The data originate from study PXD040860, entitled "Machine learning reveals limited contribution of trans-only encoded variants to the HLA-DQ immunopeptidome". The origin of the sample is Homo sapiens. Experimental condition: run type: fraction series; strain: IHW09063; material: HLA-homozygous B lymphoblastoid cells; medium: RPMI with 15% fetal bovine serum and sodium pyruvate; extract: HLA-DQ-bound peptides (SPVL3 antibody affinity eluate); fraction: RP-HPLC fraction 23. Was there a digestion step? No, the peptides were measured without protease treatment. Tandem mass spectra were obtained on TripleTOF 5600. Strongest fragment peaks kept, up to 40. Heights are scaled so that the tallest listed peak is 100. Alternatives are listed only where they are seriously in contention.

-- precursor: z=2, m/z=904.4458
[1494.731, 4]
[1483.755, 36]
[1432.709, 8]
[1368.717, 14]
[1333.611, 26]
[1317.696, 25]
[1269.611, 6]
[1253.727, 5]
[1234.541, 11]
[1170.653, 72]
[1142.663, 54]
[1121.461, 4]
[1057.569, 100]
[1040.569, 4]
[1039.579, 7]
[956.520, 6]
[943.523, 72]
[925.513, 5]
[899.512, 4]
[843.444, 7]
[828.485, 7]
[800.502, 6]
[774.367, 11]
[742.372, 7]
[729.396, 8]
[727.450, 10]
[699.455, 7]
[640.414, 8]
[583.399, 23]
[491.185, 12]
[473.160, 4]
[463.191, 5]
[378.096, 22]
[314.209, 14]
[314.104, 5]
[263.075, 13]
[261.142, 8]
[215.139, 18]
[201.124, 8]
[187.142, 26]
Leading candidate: TIVLRGSTDNLM(ox)DDIE
Posterior probability: 99%
Modified residues: oxidation on M12 | Calculated monoisotopic mass: 1806.8669 Da | Explained intensity: 83% | Protein: T-complex protein 1 subunit theta (CCT8, P50990) | Measured neutral mass: 1806.877 Da | Residues the ladder does not order: T1-I2, L4-R5, I15-E16
Fragment annotation:
a2 187.142
b2 215.139
y2 261.142
int(M(ox)D) 263.075
b3 314.209
int(M(ox)DD) 378.096
int(LM(ox)DD) 491.185
b5 583.399
b6 640.414
a7 699.455
b7 727.450
b14²⁺ 774.367
a8 800.502
b8 828.485
b9-H2O 925.513
b9 943.523
b10 1057.569
a11 1142.663
b11 1170.653
b12 1317.696
b13-CH4SO 1368.717
b13 1432.709
b14-CH4SO 1483.755